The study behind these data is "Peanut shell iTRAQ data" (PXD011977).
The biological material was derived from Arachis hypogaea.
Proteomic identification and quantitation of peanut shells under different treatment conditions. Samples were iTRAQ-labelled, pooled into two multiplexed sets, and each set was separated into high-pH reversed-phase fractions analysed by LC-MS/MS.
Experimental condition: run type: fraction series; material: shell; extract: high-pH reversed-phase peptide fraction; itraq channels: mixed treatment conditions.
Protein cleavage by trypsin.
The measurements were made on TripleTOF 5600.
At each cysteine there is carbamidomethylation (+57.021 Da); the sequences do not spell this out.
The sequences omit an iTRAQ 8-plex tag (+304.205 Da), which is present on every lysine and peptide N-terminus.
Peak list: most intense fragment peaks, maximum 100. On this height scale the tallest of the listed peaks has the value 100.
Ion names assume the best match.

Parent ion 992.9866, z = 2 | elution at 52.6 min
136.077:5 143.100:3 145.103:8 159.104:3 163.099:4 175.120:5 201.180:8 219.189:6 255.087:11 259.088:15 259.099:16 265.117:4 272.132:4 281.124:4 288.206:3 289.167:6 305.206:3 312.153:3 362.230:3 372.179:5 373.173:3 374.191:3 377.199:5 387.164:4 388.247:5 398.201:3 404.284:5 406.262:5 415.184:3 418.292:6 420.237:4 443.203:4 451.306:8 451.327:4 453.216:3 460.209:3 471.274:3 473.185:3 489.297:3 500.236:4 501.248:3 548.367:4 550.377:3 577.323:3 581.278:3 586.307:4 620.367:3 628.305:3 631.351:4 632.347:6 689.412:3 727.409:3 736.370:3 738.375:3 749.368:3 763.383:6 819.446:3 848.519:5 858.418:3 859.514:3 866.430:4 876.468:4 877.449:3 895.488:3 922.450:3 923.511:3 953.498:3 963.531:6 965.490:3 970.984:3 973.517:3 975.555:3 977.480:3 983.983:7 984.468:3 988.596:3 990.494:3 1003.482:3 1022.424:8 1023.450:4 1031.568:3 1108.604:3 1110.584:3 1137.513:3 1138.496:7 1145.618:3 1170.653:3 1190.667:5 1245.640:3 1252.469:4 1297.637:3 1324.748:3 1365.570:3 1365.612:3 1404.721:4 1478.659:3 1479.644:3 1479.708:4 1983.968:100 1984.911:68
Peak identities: 136.077 (imm Y) | 175.120 (y1) | 272.132 (y2-NH3) | 289.167 (y2) | 406.262 (b1) | 489.297 (b2-H2O) | 581.278 (y4) | 848.519 (b5) | 963.531 (b6) | 983.983 (p-H2O++) | 984.468 (p-NH3++) | 1022.424 (y7) | 1110.584 (b7) | 1252.469 (y9) | 1365.570 (y10) | 1404.721 (b9) | 1478.659 (y11)
Candidate: TTLLDDFMYYENR
ID confidence: 90%
Modified residues: only the fixed ones | Chemical formula: C82[13C]7H133N20[15N]O28S | Mass error: +1.6 ppm | Explained intensity: 13% | Backbone bonds with an ion: 10 of 12 | Measured neutral mass: 1983.959 Da | Order not shown by the fragments: M8-Y9, Y10-E11